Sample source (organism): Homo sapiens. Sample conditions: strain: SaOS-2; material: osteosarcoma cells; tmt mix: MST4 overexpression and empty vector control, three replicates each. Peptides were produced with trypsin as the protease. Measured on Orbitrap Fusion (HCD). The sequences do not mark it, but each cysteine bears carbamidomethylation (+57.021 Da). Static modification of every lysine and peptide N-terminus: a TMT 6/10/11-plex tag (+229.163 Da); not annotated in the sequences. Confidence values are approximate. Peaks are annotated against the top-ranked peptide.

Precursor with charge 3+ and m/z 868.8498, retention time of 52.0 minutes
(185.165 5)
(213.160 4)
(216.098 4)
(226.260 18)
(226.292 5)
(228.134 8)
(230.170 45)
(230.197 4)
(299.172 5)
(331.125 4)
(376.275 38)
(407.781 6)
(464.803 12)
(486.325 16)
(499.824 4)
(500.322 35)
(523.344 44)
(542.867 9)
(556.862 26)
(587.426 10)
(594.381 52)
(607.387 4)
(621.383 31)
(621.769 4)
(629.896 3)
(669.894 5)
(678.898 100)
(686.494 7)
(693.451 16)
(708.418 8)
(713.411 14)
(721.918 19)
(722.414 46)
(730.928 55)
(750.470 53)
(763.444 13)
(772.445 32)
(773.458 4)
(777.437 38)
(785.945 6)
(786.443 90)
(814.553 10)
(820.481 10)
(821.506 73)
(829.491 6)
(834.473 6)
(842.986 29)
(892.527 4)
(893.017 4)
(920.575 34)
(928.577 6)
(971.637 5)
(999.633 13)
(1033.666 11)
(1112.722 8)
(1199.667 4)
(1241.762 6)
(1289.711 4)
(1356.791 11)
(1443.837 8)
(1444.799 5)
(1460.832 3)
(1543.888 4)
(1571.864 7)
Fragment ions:
- 376.28: y1
- 523.34: y2
- 594.38: y3
- 693.45: y4
- 750.47: y5
- 821.51: y6
- 920.58: y7
- 1033.67: y8
- 587.43: b1
- 686.49: b2
- 814.55: b3
- 407.78: b3²⁺
- 464.80: b5²⁺
- 999.63: b6
- 500.32: b6²⁺
- 1112.72: b7
- 556.86: b7²⁺
- 1241.76: b8
- 621.38: b8²⁺
- 1356.79: b9
- 678.90: b9²⁺
- 722.41: b10²⁺
- 1571.86: b11
- 786.44: b11²⁺
- 842.99: b12²⁺
- 892.53: b13²⁺
- 669.89: b9-H2O²⁺
- 713.41: b10-H2O²⁺
- 777.44: b11-H2O²⁺
- 834.47: b12-NH3²⁺
- 971.64: a6
- 1543.89: a11
- 185.17: LV-CO internal
- 213.16: LV internal
- 216.10: SQ internal
- 228.13: VQ internal
- 299.17: GGAL internal
- 331.13: DSQ internal
- 230.17: intact tag
Peptide: KVQGGALEDSQLVAGVAFK (confidence 99%)
PTMs: only the fixed ones; Theoretical neutral mass: 2603.5255 Da; Precursor mass error: +0.8 ppm; Intensity explained: 78%; Bonds covered: 17 of 18; Source protein: T-complex protein 1 subunit eta (CCT7, Q99832); Residues: 199-217; Observed mass: 2603.528 Da; Order taken from the database: none